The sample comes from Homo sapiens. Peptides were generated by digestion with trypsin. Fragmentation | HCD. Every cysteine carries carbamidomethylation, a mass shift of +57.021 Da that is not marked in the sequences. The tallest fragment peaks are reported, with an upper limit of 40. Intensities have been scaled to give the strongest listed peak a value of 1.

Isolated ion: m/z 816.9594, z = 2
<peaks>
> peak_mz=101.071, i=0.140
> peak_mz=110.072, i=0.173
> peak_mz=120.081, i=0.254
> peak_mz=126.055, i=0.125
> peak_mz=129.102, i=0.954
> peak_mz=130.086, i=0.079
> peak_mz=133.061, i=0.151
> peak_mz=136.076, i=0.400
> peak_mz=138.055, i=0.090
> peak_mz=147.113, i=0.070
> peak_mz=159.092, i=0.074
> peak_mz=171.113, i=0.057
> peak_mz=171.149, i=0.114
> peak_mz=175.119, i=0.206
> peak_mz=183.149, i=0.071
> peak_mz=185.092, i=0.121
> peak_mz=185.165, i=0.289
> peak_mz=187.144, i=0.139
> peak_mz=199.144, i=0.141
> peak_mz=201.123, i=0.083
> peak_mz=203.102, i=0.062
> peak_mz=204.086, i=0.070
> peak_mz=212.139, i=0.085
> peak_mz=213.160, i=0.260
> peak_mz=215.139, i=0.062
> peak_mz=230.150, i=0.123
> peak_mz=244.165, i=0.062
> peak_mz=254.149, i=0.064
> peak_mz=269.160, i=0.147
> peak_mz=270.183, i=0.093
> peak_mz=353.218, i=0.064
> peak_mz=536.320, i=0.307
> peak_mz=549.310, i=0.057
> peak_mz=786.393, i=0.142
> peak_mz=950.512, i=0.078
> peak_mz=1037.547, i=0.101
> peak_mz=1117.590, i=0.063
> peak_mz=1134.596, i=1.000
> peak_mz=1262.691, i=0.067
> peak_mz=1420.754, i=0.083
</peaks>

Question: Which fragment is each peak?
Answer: 175.12 [y1+ +R], 536.32 [y4+ +TFI], 950.51 [y7+ +WID], 1037.55 [y8+ +S], 1134.60 [y9+ +P], 1262.69 [y10+ +K], 1420.75 [y12+ +GT], 213.16 [b2+ +VL], 270.18 [b3+ +G], 549.31 [b10++], 353.22 [b4-H2O+], 185.17 [a2+], 171.11 [int LG], 185.09 [int PS], 212.14 [int TK-H2O], 230.15 [int TK], 120.08 [imm(F)], 159.09 [imm(W)]

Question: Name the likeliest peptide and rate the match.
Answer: VLGTKPSWIDTFIR [near certain]

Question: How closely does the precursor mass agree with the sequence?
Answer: Theory gives m/z 816.9590; the error is then +0.4 ppm.